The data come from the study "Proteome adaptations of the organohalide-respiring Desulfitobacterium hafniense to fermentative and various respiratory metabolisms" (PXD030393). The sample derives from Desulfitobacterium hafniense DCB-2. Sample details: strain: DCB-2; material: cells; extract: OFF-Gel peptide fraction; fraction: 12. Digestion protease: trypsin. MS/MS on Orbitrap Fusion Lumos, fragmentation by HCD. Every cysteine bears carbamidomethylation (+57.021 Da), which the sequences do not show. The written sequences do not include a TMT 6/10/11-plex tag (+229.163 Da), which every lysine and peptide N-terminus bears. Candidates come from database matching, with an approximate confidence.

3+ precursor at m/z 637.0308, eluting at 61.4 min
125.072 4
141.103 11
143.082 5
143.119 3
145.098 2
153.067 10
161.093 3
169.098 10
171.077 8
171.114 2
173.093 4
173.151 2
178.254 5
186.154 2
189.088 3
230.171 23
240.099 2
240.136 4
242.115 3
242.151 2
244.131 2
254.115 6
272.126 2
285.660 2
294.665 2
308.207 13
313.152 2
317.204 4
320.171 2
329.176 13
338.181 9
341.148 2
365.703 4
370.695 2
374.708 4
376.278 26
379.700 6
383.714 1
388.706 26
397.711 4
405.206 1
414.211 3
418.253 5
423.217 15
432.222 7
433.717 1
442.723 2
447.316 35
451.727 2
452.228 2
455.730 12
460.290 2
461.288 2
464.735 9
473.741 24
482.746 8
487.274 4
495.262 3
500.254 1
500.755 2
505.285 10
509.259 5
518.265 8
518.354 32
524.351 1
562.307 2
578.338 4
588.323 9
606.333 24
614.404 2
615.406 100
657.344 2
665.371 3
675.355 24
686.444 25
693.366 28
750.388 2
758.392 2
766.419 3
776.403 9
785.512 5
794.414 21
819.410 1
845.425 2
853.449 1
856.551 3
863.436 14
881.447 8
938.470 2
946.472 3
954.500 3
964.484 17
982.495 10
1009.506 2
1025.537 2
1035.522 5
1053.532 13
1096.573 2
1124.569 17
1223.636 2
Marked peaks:
615.41	y4
447.32	y2
518.35	y3
693.37	b5
376.28	y1
686.44	y5
606.33	b4
675.36	b5-H2O
230.17	tag ion
794.41	b6
964.48	b8-H2O
1124.57	b10
863.44	b7-H2O
1053.53	b9
308.21	y4++
141.10	AP-CO internal
505.29	b3
169.10	AP internal
982.50	b8
776.40	b6-H2O
588.32	b4-H2O
881.45	b7
171.08	TS-H2O internal
418.25	b2
1035.52	b9-H2O
143.08	AA internal
785.51	y6
240.14	APA internal
173.09	TA internal
487.27	b3-H2O
317.20	b1
578.34	a4
143.12	AV-CO internal
665.37	a5
766.42	a6
161.09	TS-CO internal
954.50	a8
189.09	TS internal
856.55	y7
1025.54	a9
171.11	AV internal
1096.57	a10
145.10	TA-CO internal
242.15	AAV internal
244.13	TAA internal
1223.64	b11
853.45	a7
Putative IDs: {"STSTSTSTAAVAPAAK": "high, 99%"}
Elemental formula: C75[13C]8H143N19[15N]2O29 | Error: +7.1 ppm | Intensity explained: 70% | Backbone bonds with an ion: 15 of 15 | Protein: Peptidoglycan-binding LysM (Dhaf_2242, B8FSR2) | Protein positions: 124-139 | Observed mass: 1908.071 Da | Cleavage: one end was not made by the enzyme | Stretches of unproven order: none